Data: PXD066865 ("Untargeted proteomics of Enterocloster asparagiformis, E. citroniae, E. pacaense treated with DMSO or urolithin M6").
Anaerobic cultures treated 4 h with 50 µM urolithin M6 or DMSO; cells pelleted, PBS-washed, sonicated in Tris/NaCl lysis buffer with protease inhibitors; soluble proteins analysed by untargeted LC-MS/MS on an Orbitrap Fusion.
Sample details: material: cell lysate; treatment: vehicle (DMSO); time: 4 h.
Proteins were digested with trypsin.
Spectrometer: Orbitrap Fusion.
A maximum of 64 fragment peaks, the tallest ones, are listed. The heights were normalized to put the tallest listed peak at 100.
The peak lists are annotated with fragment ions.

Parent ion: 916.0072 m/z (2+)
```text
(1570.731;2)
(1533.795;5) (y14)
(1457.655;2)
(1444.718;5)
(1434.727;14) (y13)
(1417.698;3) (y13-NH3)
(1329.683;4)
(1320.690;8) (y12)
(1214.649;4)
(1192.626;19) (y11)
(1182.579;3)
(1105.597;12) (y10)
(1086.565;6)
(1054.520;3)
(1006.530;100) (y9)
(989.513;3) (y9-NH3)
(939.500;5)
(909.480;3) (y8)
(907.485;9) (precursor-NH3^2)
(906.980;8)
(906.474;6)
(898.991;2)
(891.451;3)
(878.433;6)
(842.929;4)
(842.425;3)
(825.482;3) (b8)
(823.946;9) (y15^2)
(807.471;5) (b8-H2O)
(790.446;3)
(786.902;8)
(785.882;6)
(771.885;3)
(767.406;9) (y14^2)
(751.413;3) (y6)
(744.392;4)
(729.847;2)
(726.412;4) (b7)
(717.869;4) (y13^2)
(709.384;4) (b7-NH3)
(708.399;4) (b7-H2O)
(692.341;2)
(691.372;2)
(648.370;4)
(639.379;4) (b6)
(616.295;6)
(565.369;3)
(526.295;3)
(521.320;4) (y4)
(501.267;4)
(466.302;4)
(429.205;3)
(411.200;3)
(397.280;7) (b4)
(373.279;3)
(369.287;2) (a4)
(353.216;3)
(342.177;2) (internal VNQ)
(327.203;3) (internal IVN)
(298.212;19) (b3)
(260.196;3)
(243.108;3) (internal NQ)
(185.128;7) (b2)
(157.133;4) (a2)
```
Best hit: AIIVNQSVPGTTEAFRK
Estimated probability: 99%
Elemental formula: C81H135N23O25
Calculated monoisotopic mass: 1829.9999 Da
Share of listed intensity explained: 67%
Bond coverage: 10 of 16
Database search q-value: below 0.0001
Measured neutral mass: 1830.000 Da
Apparently also in the isolation window: TGVKDDKFYQSGMLLK, 2+, precursor 915.48. Ions: 260.196 (y2) | 373.279 (y3) | 501.267 (b5) | 616.295 (b6) | 648.370 (y6) | 744.392 (b7) | 891.451 (b8) | 939.500 (y8) | 1054.520 (b9) | 1086.565 (y9) | 1182.579 (b10) | 1329.683 (y11) | 1444.718 (y12)